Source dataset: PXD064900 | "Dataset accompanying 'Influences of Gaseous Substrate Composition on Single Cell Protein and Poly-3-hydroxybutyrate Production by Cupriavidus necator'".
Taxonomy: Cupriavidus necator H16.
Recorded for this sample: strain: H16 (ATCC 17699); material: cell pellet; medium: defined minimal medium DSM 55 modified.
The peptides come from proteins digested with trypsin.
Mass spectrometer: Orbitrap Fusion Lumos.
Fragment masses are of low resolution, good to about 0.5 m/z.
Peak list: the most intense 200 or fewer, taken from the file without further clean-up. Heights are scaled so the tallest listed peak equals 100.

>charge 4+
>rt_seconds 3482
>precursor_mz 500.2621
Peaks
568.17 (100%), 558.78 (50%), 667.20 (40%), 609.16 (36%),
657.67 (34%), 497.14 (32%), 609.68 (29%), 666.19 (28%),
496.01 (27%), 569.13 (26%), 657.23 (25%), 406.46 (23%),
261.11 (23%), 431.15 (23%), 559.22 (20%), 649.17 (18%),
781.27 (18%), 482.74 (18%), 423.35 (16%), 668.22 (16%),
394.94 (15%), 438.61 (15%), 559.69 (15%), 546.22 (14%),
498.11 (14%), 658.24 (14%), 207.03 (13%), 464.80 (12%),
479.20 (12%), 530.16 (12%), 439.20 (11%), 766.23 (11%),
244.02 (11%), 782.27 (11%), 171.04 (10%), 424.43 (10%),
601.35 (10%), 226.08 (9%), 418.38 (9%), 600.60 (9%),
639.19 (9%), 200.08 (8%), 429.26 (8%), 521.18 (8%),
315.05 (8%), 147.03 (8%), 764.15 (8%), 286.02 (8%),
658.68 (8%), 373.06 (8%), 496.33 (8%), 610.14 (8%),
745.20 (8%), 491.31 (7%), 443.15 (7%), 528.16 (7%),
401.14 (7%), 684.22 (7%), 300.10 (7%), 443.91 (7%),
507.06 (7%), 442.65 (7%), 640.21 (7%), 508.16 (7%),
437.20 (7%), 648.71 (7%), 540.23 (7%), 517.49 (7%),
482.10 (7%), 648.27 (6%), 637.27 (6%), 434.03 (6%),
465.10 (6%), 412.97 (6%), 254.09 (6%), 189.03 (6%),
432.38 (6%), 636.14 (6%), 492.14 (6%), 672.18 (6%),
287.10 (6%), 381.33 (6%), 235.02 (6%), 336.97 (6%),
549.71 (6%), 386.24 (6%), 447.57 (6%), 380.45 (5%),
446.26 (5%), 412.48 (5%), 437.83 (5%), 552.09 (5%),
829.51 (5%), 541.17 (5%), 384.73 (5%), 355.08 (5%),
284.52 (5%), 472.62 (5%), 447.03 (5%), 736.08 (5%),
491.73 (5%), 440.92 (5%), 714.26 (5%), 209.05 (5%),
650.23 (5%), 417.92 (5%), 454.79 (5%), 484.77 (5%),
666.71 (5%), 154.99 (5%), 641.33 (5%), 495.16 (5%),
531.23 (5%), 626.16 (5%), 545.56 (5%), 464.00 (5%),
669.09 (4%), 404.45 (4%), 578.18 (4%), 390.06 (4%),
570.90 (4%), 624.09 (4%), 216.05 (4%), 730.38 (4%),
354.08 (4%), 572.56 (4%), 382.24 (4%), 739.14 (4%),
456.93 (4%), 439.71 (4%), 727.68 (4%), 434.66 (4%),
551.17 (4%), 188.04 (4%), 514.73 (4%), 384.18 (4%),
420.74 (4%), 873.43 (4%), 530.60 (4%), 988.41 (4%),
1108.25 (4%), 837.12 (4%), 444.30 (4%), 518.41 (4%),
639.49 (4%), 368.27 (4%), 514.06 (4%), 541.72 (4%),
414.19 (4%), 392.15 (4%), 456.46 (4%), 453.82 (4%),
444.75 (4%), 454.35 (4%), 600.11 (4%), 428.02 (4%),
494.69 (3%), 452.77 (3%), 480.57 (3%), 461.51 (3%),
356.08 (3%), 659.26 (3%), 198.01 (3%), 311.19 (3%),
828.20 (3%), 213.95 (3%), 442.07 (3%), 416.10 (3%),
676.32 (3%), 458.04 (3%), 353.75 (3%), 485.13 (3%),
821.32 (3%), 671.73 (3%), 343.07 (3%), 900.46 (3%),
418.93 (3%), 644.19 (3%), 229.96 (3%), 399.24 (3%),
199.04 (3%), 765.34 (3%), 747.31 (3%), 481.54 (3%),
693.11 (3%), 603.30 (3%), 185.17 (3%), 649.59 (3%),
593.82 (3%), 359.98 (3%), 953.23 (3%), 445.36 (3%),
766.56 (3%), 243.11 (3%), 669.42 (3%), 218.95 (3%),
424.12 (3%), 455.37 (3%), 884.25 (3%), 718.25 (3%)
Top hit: (-17.03)-QAAKDAVNTGADKAKDAVNK (confidence 0.99)
Chemical formula: C83H140N26O31 | Calculated mass: 1997.0178 Da | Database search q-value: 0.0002 | From protein: LIPOPROTEIN (H16_A3341, Q0K6G1) | Protein positions: 90-109 | Observed mass: 1997.019 Da | Residues the ladder does not order: Q1-A3, K4-D5, K13-K15, A17-V18
Assignments: y1 (147.03) | y2 (261.11) | y4 (431.15) | y5 (546.22) | y8 (873.43) | y9 (988.41) | y10^2 (530.16) | y11^2 (558.78) | y12^2 (609.16) | y12^3 (406.46) | y13^2 (666.19) | b3 (254.09) | b5 (497.14) | b6 (568.17) | b7 (667.20) | b8 (781.27) | y2-NH3 (244.02) | y10-H2O^2 (521.18) | b7-H2O (649.17) | a3 (226.08) | y6-NH3 or y13-H2O^2 (657.23) | p-H2O^4 (496.01) | b5 13C (498.11) | b6 13C (569.13) | b7 13C (668.22) | b8 13C (782.27)